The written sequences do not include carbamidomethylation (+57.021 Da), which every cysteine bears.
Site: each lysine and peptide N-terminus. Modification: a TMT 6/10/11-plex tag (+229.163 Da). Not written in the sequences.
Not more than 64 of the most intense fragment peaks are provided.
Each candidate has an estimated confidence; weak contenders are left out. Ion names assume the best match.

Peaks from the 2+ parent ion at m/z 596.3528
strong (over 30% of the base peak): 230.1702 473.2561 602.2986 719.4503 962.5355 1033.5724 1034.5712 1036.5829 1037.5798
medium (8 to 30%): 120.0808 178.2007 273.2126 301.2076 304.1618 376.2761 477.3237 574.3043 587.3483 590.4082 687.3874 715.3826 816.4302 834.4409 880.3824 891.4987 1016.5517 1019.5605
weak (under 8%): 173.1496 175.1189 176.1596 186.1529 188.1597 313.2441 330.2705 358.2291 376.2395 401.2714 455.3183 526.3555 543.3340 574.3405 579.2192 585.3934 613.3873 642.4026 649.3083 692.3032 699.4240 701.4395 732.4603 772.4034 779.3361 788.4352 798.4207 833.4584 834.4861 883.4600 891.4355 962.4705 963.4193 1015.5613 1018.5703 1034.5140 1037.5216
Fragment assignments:
  376.2761 y1 +K
  477.3237 y2 +T
  590.4082 y3 +L
  719.4503 y4 +E
  891.4987 y6 +GD
  301.2076 b1 +A
  358.2291 b2 +G
  473.2561 b3 +D
  602.2986 b4 +E
  715.3826 b5 +L
  816.4302 b6 +T
  701.4395 y4-H2O
  798.4207 b6-H2O
  273.2126 a1
  574.3043 a4
  687.3874 a5
  788.4352 a6
  587.3483 parent-H2O^2+
  230.1702 tag ion
Top candidate: AGDELTK
Certainty: confident, 99%
Modified residues: only the fixed ones | Elemental formula: C46[13C]8H92N10[15N]2O17 | Share of listed intensity explained: 46% | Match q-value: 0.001 | Precursor neutral mass: 1190.691 Da | Residues the ladder does not order: none

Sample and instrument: Organism of origin: Mus musculus. Recorded for this sample: run type: fraction series; material: liver; genotype: Hlcs floxed; time: 24 h fasted; tmt mix: eGFP-injected control and iCre-injected Hlcs liver knockout; fraction: 17. The proteins were cleaved with trypsin. Fragmentation by HCD; spectra measured on Orbitrap Fusion Lumos.